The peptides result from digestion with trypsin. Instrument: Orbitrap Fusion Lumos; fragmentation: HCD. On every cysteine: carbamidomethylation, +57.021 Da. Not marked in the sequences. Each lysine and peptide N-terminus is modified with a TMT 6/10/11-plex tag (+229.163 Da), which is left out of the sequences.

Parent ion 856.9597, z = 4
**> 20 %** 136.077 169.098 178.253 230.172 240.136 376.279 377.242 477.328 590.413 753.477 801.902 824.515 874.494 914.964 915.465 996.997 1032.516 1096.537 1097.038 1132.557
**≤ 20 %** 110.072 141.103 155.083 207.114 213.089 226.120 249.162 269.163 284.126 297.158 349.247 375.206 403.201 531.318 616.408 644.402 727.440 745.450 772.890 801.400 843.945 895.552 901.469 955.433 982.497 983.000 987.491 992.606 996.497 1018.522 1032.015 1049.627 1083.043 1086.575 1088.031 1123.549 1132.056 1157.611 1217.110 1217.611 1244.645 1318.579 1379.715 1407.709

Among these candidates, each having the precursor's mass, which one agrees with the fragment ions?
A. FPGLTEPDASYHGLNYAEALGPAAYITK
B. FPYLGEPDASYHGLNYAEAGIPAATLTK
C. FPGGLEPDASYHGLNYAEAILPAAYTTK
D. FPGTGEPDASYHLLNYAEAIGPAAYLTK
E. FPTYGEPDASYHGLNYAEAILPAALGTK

A - FPGLTEPDASYHGLNYAEALGPAAYITK. Per candidate, the matched b and y ions number 25 for A, 4 for B, 4 for C, 18 for D and 3 for E.

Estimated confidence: 0.99
Explained peaks:
376.279	y1
477.328	y2
590.413	y3
753.477	y4
824.515	y5
895.552	y6
992.606	y7
1049.627	y8
377.242	b1
531.318	b3
644.402	b4
745.450	b5
874.494	b6
1086.575	b8
1157.611	b9
1244.645	b10
1407.709	b11
772.890	b12++
801.400	b13++
914.964	b15++
996.497	b16++
1032.015	b17++
1096.537	b18++
1132.056	b19++
1217.110	b21++
727.440	b5-H2O
987.491	b16-H2O++
1088.031	b18-NH3++
1123.549	b19-NH3++
349.247	a1
616.408	a4
1379.715	a11
141.103	int(PA-CO)
155.083	int(PG)
169.098	int(PA)
213.089	int(PD)
226.120	int(GPA)
240.136	int(PAA)
284.126	int(PDA)
297.158	int(GPAA)
403.201	int(PAAY)
110.072	imm(H)
136.077	imm(Y)
230.172	cleaved tag
801.902	b13++ iso1
915.465	b15++ iso1
996.997	b16++ iso1
1032.516	b17++ iso1
1097.038	b18++ iso1
1132.557	b19++ iso1
1217.611	b21++ iso1